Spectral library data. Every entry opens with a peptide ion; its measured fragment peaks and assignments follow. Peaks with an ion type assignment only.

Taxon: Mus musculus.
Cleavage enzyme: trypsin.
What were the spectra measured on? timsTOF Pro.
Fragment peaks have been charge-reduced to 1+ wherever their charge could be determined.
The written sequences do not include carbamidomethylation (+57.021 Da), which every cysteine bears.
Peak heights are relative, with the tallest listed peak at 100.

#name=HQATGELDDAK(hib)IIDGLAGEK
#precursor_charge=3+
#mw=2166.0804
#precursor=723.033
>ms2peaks
[266.12,1] (b2);
[315.17,1] (y3-H2O);
[333.18,1] (y3);
[369.18,5] (b7 2+);
[401.72,4] (y8 2+);
[404.22,2] (y4);
[438.21,2] (b4);
[458.26,4] (y9 2+);
[484.21,5] (b9 2+);
[574.31,7] (y6);
[624.27,11] (b6);
[689.34,71] (y7);
[784.43,2] (y8-H2O);
[785.41,2] (y8-NH3);
[802.43,100] (y8);
[852.38,10] (b8);
[915.51,55] (y9);
[967.41,6] (b9);
[1021.43,4] (b10-NH3);
[1038.45,29] (b10);
[1111.65,1] (y10-H2O);
[1129.65,9] (y10);
[1234.58,7] (b11-H2O);
[1252.58,70] (b11);
[1347.66,4] (b12-H2O);
[1365.67,40] (b12);
[2167.09,10] (prec)
How sure: probable

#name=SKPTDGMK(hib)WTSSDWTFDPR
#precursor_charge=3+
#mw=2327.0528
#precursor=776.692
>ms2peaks
[272.17,8] (y2);
[387.20,2] (y3);
[534.26,3] (y4);
[606.26,2] (y10 2+);
[609.80,2] (b10 2+);
[635.31,14] (y5);
[696.83,4] (b12 2+);
[717.32,2] (b7);
[806.38,2] (y12 2+);
[821.39,5] (y6);
[847.38,3] (b14 2+);
[931.45,2] (b8);
[936.41,2] (y7);
[1023.45,6] (y8);
[1110.49,7] (y9);
[1117.54,4] (b9);
[1211.51,2] (y10);
[1397.62,6] (y11);
[1507.68,8] (b13);
[2056.89,27] (b17);
[2328.06,100] (prec)
How sure: probable